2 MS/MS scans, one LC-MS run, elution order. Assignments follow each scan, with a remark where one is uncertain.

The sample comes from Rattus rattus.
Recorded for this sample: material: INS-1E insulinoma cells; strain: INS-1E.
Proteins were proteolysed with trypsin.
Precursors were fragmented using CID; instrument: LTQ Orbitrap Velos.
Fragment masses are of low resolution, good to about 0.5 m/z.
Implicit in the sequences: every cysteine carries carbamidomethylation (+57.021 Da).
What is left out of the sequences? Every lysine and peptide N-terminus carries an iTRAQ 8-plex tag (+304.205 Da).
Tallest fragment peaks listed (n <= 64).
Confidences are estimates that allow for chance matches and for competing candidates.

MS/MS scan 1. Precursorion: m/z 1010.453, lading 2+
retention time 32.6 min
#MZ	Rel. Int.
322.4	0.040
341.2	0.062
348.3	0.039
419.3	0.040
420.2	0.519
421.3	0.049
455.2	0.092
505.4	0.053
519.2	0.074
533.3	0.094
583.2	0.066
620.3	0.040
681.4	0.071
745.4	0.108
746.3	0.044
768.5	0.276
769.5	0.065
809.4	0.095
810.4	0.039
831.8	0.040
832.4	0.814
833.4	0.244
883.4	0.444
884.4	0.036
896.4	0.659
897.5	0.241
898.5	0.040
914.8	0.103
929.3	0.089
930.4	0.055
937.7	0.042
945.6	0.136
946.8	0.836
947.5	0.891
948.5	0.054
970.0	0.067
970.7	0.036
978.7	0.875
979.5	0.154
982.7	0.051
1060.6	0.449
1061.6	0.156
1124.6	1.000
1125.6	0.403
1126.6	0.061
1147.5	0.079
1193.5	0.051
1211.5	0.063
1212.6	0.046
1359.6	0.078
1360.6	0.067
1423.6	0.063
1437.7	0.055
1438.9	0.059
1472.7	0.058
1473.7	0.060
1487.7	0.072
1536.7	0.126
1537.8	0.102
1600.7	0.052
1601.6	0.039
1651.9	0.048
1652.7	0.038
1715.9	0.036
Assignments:
583.2 y4
809.4 y6
1487.7 y12
1600.7 y13
420.2 b1
533.3 b2
620.3 b3
1211.5 b8
1437.7 b10
1193.5 b8-18
505.4 a2
896.4 y7 or b5
1124.6 y9 or b7
421.3 b1 13C
810.4 y6 13C
1212.6 b8 13C
1438.9 b10 13C
1601.6 y13 13C
Top hit: DISM(ox)EIDSPENM(diox)MR
Reliability: about even
Lower-ranked matches: DISM(ox)EIDSPENMM(diox)R, less likely

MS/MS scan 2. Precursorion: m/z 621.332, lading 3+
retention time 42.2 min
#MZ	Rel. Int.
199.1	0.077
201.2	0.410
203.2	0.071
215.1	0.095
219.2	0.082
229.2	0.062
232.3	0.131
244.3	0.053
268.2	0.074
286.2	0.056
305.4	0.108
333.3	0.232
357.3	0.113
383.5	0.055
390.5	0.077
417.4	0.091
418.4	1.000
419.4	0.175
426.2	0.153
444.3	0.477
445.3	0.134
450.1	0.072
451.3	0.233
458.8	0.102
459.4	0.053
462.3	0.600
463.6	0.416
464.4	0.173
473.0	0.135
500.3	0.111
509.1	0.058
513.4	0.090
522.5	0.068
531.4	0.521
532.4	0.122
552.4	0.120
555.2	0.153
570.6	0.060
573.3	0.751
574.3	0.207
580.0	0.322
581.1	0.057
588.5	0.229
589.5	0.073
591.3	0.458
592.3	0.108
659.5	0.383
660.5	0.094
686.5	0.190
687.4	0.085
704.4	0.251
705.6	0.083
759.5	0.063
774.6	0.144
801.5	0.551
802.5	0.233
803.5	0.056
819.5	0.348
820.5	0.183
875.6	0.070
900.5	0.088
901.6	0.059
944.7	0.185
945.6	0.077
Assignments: no ion series assigned
Top hit: unknown